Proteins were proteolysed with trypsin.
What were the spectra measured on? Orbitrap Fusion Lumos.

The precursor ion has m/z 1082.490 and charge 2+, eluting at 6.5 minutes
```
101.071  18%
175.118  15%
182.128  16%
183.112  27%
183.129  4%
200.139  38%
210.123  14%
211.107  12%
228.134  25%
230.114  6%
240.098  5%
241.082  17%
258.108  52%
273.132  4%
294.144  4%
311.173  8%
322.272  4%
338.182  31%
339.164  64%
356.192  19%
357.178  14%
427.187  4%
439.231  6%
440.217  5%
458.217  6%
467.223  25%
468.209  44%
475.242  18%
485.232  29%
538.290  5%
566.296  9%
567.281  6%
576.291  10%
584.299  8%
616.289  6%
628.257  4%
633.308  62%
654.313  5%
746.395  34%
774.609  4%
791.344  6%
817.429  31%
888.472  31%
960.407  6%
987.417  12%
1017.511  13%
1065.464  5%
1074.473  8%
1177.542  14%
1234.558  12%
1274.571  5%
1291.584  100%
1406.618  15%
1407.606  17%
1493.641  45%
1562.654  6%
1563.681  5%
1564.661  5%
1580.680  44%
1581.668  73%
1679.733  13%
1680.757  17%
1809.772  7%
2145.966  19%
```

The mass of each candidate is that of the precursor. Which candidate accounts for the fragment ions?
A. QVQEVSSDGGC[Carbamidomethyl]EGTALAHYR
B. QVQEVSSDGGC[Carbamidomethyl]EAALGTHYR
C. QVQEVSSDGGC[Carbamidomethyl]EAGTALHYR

QVQEVSSDGGC[Carbamidomethyl]EAALGTHYR (B). Per candidate, the matched b and y ions number 16 for A, 20 for B and 17 for C.

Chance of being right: 99%
Explained peaks: y1 175.118; y2 338.182; y3 475.242; y4 576.291; y5 633.308; y6 746.395; y7 817.429; y8 888.472; y9 1017.511; y10 1177.542; y11 1234.558; y12 1291.584; y13 1406.618; y14 1493.641; y15 1580.680; y16 1679.733; b2 228.134; b3 356.192; b4 485.232; b5 584.299; y3-NH3 458.217; y5-NH3 616.289; y12-NH3 1274.571; y15-H2O 1562.654; y18-NH3++ 960.407; b2-H2O 210.123; b2-NH3 211.107; b3-NH3 339.164; b4-H2O 467.223; b4-NH3 468.209; b5-H2O 566.296; b5-NH3 567.281; b6-NH3 654.313; b18-NH3 1809.772; a1 101.071; a2 200.139; int. QE-CO 230.114; int. QE-H2O 240.098; int. QE 258.108; int. VQE 357.178